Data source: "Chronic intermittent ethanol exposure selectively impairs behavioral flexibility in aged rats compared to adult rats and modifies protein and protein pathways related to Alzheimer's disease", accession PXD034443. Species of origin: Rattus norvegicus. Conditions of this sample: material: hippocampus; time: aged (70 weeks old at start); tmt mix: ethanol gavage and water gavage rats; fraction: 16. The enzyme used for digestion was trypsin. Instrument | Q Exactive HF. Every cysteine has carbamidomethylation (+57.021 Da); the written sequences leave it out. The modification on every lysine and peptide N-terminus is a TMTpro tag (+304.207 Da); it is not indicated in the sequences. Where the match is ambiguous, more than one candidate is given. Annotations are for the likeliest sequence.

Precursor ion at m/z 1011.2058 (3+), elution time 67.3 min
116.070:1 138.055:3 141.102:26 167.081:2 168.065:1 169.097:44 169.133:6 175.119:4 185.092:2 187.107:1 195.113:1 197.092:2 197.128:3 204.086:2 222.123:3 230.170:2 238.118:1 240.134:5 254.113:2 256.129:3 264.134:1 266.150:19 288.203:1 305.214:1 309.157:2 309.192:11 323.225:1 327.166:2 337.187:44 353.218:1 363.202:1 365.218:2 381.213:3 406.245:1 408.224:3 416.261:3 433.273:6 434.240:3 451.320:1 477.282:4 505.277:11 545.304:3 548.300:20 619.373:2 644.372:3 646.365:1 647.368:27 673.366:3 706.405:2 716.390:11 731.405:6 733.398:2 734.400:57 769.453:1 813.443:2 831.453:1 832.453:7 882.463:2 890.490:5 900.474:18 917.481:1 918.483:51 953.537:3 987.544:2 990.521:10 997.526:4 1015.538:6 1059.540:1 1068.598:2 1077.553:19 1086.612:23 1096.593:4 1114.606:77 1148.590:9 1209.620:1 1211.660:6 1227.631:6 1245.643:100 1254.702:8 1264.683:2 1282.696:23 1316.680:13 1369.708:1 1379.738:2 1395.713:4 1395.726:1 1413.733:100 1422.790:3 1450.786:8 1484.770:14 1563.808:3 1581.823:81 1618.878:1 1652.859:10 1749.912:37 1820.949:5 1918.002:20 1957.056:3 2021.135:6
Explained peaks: 175.119 (y1 +R), 288.203 (y2 +L), 416.261 (y3 +Q), 545.304 (y4 +E), 644.372 (y5 +V), 731.405 (y6 +S), 832.453 (y7 +T), 990.521 (y9 +AS), 1077.553 (y10 +S), 1148.590 (y11 +A), 1245.643 (y12 +P), 1316.680 (y13 +A), 1413.733 (y14 +P), 1484.770 (y15 +A), 1581.823 (y16 +P), 1652.859 (y17 +A), 1749.912 (y18 +P), 1820.949 (y19 +A), 1918.002 (y20 +P), 433.273 (b1 +Q), 548.300 (b2 +D), 647.368 (b3 +V), 734.400 (b4 +S), 831.453 (b5 +P), 918.483 (b6 +S), 1015.538 (b7 +P), 1114.606 (b8 +V), 1211.660 (b9 +P), 1282.696 (b10 +A), 1379.738 (b11 +P), 1450.786 (b12 +A), 1618.878 (b14 +PA), 1059.540 (y10-18), 1227.631 (y12-18), 1395.726 (y14-18), 1563.808 (y16-18), 716.390 (b4-18), 813.443 (b5-18), 900.474 (b6-18), 997.526 (b7-18), 1096.593 (b8-18), 1264.683 (b10-18), 619.373 (a3), 706.405 (a4), 890.490 (a6), 987.544 (a7), 1086.612 (a8), 1254.702 (a10), 1422.790 (a12), 141.102 (int. PA-28), 167.081 (int. SP-18), 169.097 (int. PA), 169.133 (int. PV-28), 185.092 (int. SP), 187.107 (int. VS), 197.128 (int. PV), 238.118 (int. PAS-18), 240.134 (int. APA), 256.129 (int. PAS), 266.150 (int. PAP), 327.166 (int. APAS), 337.187 (int. PAPA), 365.218 (int. PVPA), 381.213 (int. PSPV), 434.240 (int. PAPAP), 505.277 (int. PAPAPA), 305.214 (tag ion)
Top candidate: QDVSPSPVPAPAPAPAPASASTSVEQLR
Posterior probability: 99%
Competing matches: none close
Precursor mass error: +0.3 ppm
Intensity explained: 93%
From protein: DENN domain containing 1A (Dennd1a, A0ABK0LPF5)
Protein's organism: Rattus norvegicus
Observed mass: 3030.596 Da
Order taken from the database: A20-S21